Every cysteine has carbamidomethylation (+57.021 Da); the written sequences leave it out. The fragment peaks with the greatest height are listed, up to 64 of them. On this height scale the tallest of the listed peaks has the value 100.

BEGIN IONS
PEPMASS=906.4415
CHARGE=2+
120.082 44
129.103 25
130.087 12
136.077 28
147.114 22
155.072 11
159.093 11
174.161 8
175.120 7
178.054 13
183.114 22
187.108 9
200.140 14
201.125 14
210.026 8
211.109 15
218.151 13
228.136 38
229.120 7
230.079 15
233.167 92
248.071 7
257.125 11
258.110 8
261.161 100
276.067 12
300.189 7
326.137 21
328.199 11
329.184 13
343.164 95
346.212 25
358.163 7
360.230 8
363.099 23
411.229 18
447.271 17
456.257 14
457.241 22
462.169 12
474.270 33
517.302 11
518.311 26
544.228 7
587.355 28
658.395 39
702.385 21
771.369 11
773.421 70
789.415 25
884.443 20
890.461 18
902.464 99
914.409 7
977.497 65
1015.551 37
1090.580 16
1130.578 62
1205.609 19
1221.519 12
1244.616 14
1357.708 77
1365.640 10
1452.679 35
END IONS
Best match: FLVSCDISTSGQEQIK 99%
Elemental formula: C77H126N20O28S
Calculated monoisotopic mass: 1810.8771 Da
Precursor error: -4.8 ppm
Matched intensity: 34%
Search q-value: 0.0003
Source protein: Synergin gamma (SYNRG, Q9UMZ2)
Precursor neutral mass: 1810.868 Da
Residues whose order the peaks leave open: F1-L2, G11-Q12, E13-I15
Peak annotations:
imm. F 120.082
y1-H2O 129.103
y1-NH3 130.087
y1 147.114
a2 233.167
b2 261.161
b3 360.230
int(SCD) 363.099
int(VSCD) 462.169
y4 517.302
y6 702.385
y7 789.415
y8 890.461
y9 977.497
y10 1090.580
y11 1205.609
y12 1365.640
y13 1452.679

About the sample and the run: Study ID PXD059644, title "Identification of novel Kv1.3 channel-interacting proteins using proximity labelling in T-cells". The sample material stems from Homo sapiens. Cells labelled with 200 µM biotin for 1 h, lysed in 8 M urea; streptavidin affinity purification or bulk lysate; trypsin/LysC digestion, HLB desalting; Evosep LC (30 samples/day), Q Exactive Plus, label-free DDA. Recorded for this sample: strain: Jurkat clone E6-1; material: cells; medium: RPMI-1640 with 10% FBS. Digestion protease: trypsin. Peaks come from MaxQuant's processed lists, in which most multiply charged fragments are given as 1+.